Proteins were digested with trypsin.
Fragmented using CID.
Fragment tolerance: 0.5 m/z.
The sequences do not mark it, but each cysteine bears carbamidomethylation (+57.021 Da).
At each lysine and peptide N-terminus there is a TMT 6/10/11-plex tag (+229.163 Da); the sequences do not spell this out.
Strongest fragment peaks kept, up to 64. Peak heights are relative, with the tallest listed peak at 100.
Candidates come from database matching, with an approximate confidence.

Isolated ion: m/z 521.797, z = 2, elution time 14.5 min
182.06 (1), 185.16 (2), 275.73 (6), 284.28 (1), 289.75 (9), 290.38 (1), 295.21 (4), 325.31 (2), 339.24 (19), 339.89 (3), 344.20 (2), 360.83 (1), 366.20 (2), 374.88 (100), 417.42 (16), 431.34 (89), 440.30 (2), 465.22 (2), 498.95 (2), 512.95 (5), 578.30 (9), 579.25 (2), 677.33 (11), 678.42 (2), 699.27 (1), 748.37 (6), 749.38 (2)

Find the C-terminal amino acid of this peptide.
Tyrosine, Y.

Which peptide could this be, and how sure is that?
NPHVALY
Confidence: 99%

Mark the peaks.
182.06 y1, 295.21 y2, 339.24 b4++, 344.20 b1, 366.20 y3, 374.88 b5++, 431.34 b6++, 465.22 y4, 512.95 parent-H2O++, 578.30 b3, 579.25 b3 isotope, 677.33 b4, 678.42 b4 isotope, 748.37 b5, 749.38 b5 isotope

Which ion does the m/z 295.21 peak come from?
m/z 295.21 is y2: the last 2 residues (LY), charge 1+.